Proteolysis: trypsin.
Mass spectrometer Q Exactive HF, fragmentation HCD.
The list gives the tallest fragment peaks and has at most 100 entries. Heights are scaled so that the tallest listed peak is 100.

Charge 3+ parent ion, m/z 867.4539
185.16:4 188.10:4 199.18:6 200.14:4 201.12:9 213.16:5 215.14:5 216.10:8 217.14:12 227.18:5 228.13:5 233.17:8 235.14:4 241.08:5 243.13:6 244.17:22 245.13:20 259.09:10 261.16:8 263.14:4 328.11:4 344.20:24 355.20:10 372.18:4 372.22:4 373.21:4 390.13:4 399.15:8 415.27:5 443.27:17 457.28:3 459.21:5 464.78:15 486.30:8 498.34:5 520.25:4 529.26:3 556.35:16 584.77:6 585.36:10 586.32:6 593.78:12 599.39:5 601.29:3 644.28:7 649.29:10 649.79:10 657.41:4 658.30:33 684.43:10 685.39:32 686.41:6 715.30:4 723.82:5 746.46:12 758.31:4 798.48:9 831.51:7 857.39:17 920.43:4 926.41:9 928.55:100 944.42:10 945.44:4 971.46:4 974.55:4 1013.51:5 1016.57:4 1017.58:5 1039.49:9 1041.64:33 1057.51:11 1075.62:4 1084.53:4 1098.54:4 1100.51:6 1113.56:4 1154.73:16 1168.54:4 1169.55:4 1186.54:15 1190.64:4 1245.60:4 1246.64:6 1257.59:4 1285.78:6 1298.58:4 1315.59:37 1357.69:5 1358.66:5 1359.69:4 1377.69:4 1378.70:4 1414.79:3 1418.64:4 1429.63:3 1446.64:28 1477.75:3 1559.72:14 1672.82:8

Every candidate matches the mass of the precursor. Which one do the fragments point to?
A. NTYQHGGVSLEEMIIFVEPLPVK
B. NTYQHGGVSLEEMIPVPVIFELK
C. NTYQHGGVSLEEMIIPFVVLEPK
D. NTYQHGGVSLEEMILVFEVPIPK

C, that is, NTYQHGGVSLEEMIIPFVVLEPK. Matched fragment ions of the b and y series: 21 for A, 18 for B, 27 for C and 22 for D.

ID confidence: 99%
Assigned peaks:
- VL-CO internal, 185.16
- a(2), 188.10
- II-CO internal, 199.18
- SL internal, 201.12
- VL internal, 213.16
- LE-CO internal, 215.14
- b(2), 216.10
- PF-CO internal, 217.14
- II internal, 227.18
- EE-H2O internal, 241.08
- LE internal, 243.13
- y(2), 244.17
- PF internal, 245.13
- EE internal, 259.09
- PFV internal, 344.20
- y(3)-H2O, 355.20
- LEE internal, 372.18
- y(3), 373.21
- EEM internal, 390.13
- PFVV internal, 443.27
- IPFV internal, 457.28
- SLEE internal, 459.21
- y(8)^2+, 464.78
- y(4), 486.30
- b(10)-H2O^2+, 520.25
- b(10)^2+, 529.26
- PFVVL internal, 556.35
- b(11)-H2O^2+, 584.77
- y(5), 585.36
- b(11)^2+, 593.78
- b(5), 644.28
- b(12)-H2O^2+, 649.29
- b(12)-NH3^2+, 649.79
- b(12)^2+, 658.30
- y(6), 684.43
- PFVVLE internal, 685.39
- b(13)-NH3^2+, 715.30
- b(13)^2+, 723.82
- b(7), 758.31
- y(7), 831.51
- b(8), 857.39
- b(9)-H2O, 926.41
- y(8), 928.55
- b(9), 944.42
- b(10)-H2O, 1039.49
- y(9), 1041.64
- b(10), 1057.51
- y(10), 1154.73
- b(11)-H2O, 1168.54
- b(11)-H2O M+1, 1169.55
- b(11), 1186.54
- y(11), 1285.78
- b(12)-NH3, 1298.58
- b(12), 1315.59
- y(12), 1414.79
- a(13), 1418.64
- b(13)-NH3, 1429.63
- b(13), 1446.64
- b(14), 1559.72
- b(15), 1672.82